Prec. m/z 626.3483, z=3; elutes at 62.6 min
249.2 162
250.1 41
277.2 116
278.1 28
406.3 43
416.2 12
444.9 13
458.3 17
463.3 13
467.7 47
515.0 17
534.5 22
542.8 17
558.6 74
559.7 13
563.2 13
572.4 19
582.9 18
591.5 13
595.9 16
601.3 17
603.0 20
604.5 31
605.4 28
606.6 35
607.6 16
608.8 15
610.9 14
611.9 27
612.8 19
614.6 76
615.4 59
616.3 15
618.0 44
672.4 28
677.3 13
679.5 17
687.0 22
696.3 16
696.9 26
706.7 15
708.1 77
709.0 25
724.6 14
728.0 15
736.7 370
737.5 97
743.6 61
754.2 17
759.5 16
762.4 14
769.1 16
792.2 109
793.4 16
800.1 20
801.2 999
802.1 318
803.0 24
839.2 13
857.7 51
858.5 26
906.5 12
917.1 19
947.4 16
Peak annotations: 558.6 is y10++, 708.1 is y13++ +GEL, 736.7 is y14++ +G, 801.2 is y15++ +E, 857.7 is y16++ +L, 277.2 is b2 +YL, 406.3 is b3 +E, 249.2 is a2, 792.2 is y15-H2O++ or y15-NH3++
What it could be:
* YLEGGELSIEEIKAGLR [very strong, 99%]
PTMs: none | Formula: C83H137N21O28 | Calculated monoisotopic mass: 1875.9942 Da | Precursor mass error: +15.4 ppm | Share of listed intensity explained: 55% | Cleavages seen: 5 of 16 | Order not fixed by the main ion series: G5-L7, S8-R17

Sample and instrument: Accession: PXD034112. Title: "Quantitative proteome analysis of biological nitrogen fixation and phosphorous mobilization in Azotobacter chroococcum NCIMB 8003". Sample details: organism: Azotobacter chroococcum; strain: NCIMB 8003; material: cells. Proteolysis: trypsin. The measurements used Orbitrap Fusion as the mass spectrometer and CID for fragmentation. Fragment tolerance: 0.5 m/z.